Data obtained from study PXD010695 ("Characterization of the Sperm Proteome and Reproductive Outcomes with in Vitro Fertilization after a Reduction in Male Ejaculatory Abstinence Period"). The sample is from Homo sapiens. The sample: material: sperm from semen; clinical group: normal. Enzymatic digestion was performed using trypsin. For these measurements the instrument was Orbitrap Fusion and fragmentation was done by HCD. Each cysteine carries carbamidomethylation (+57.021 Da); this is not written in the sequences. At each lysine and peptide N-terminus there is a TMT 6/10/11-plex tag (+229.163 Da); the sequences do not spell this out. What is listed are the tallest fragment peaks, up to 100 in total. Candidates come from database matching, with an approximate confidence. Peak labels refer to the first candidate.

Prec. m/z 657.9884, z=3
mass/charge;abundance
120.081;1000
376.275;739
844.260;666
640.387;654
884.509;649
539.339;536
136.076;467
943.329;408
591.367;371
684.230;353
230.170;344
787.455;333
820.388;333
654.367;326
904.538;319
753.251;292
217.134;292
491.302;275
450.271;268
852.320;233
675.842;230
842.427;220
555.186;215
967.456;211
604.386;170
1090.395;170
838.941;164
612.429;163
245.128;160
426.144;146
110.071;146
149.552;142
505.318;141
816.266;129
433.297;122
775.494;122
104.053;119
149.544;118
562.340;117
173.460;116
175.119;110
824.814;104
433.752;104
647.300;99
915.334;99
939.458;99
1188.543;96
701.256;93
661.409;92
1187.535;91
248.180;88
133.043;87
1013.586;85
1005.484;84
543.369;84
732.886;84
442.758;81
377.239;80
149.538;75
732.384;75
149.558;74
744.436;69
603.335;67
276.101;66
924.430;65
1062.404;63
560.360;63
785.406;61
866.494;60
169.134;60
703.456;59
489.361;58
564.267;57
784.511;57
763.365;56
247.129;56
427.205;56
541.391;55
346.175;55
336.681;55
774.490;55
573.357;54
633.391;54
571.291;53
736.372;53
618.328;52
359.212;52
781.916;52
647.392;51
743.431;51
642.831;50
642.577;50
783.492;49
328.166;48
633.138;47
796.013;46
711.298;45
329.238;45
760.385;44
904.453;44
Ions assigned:
* 376.275 = y1 +K
* 491.302 = y2 +D
* 654.367 = y3 +Y
* 785.406 = y4 +M
* 842.427 = y5 +G
* 1005.484 = y6 +Y
* 377.239 = b1 +F
* 603.335 = b3 +PE
* 763.365 = b4 +C
* 820.388 = b5 +G
* 967.456 = b6 +F
* 1187.535 = b8 +YG
* 939.458 = a6
* 104.053 = immonium M
* 120.081 = immonium F
* 133.043 = immonium C(cam)
* 136.076 = immonium Y
* 230.170 = cleaved tag
* 1188.543 = b8 isotope
Hits:
- FPECGFYGMYDK (prob. 99%)
Mods: only the fixed ones
Elemental formula: C86[13C]8H132N16[15N]2O24S2
Species: Homo sapiens